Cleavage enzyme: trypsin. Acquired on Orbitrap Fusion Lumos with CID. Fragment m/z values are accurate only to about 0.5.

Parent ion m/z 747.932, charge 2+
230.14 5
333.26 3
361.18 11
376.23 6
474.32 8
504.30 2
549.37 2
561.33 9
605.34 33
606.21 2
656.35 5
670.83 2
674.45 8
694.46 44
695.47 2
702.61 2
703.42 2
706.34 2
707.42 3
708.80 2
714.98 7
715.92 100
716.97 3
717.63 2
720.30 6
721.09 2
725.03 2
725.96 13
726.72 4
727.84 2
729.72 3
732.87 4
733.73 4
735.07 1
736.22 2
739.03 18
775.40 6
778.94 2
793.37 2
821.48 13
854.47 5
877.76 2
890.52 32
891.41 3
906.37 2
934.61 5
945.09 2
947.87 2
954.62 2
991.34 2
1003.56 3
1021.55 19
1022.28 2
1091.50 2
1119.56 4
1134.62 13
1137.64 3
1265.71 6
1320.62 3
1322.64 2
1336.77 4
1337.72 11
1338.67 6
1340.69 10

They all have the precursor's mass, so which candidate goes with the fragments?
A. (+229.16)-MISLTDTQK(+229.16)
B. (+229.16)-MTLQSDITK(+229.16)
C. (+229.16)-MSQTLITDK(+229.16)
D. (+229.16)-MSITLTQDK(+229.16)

Answer: A, (+229.16)-MISLTDTQK(+229.16). b and y ion matches: 16 for A, 5 for B, 4 for C and 8 for D.

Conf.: 99%
Ion assignments:
- a1, 333.26
- b1, 361.18
- y1, 376.23
- b2, 474.32
- y2, 504.30
- b3, 561.33
- y3, 605.34
- y3 isotope, 606.21
- b4-H2O, 656.35
- b4, 674.45
- y4, 720.30
- parent-H2O 2+, 739.03
- b5, 775.40
- y5, 821.48
- b6, 890.52
- b6 isotope, 891.41
- y6, 934.61
- y7-H2O, 1003.56
- y7, 1021.55
- b8, 1119.56
- y8, 1134.62